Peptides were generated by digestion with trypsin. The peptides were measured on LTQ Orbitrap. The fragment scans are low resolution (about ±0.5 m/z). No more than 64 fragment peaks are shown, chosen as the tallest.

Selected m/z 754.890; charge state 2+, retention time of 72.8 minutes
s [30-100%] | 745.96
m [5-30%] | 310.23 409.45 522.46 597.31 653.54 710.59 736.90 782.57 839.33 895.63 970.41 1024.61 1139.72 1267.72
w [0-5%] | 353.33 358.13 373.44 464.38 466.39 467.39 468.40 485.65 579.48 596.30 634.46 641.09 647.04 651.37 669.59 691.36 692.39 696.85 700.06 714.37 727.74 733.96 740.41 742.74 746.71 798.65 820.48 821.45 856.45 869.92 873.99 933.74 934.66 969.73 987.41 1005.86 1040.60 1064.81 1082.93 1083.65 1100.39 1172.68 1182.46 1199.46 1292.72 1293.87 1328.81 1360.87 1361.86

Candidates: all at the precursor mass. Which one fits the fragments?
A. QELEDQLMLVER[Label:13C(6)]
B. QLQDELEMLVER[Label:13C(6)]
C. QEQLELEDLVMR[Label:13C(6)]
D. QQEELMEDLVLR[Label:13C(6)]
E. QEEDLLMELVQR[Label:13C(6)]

Pick B, QLQDELEMLVER[Label:13C(6)]. Counting the matched b and y ions gives 9 for A, 17 for B, 2 for C, 1 for D and 1 for E.

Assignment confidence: very high, 99%
Ion assignments: 310.23 (y(2)+); 353.33 (b(3)-NH3+); 409.45 (y(3)+); 468.40 (b(4)-NH3+); 522.46 (y(4)+); 597.31 (b(5)-NH3+); 634.46 (y(10)++); 653.54 (y(5)+); 710.59 (b(6)-NH3+); 745.96 (precursor-H2O++); 782.57 (y(6)+); 839.33 (b(7)-NH3+); 856.45 (b(7)+); 895.63 (y(7)+); 969.73 (b(8)-H2O+); 970.41 (b(8)-NH3+); 987.41 (b(8)+); 1024.61 (y(8)+); 1083.65 (b(9)-NH3+); 1139.72 (y(9)+); 1267.72 (y(10)+)